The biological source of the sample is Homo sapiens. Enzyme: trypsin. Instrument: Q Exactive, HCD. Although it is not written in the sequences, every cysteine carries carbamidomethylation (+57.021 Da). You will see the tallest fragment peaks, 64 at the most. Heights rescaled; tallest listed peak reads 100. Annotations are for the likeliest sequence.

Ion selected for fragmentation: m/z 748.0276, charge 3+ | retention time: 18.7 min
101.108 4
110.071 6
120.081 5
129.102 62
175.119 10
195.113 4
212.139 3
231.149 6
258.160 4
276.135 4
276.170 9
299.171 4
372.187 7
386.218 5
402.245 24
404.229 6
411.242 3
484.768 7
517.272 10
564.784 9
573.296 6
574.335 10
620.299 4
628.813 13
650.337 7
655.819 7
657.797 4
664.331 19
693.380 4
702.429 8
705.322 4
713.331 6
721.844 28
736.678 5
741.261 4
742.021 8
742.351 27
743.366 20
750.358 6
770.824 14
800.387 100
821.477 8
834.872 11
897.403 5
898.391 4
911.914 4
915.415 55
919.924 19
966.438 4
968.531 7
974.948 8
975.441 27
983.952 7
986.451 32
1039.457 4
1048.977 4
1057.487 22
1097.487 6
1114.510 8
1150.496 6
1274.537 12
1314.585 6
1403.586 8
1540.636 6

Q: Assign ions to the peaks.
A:
m/z 101.108: a1
m/z 110.071: H immonium
m/z 120.081: F immonium
m/z 175.119: y1
m/z 258.160: b2-18
m/z 276.135: FQ internal
m/z 276.170: b2
m/z 299.171: QGI internal
m/z 372.187: y6(2+)
m/z 386.218: b3-18
m/z 402.245: y3
m/z 404.229: b3
m/z 411.242: b7-18(2+)
m/z 484.768: b8(2+)
m/z 517.272: y4
m/z 564.784: b9(2+)
m/z 574.335: b5
m/z 620.299: b10-17(2+)
m/z 628.813: b10(2+)
m/z 655.819: b11-17(2+)
m/z 664.331: b11(2+)
m/z 702.429: b6
m/z 713.331: b12-17(2+)
m/z 721.844: b12(2+)
m/z 742.021: prec-18(3+)
m/z 742.351: prec-17(3+)
m/z 743.366: y6
m/z 750.358: b13(2+)
m/z 770.824: y13(2+)
m/z 800.387: y7
m/z 821.477: b7-18
m/z 834.872: y14(2+)
m/z 897.403: y8-18
m/z 898.391: y8-17
m/z 911.914: b16-18(2+)
m/z 915.415: y8
m/z 919.924: y16(2+)
m/z 968.531: b8
m/z 974.948: y17-18(2+)
m/z 975.441: y17-17(2+)
m/z 983.952: y17(2+)
m/z 986.451: y9
m/z 1048.977: y18-17(2+)
m/z 1057.487: y18(2+)
m/z 1097.487: y10-17
m/z 1114.510: y10
m/z 1274.537: y11
m/z 1403.586: y12
m/z 1540.636: y13

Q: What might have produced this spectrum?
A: KFQGIKHECQAN[Deamidated]GPEDLNR
Confidence: 99%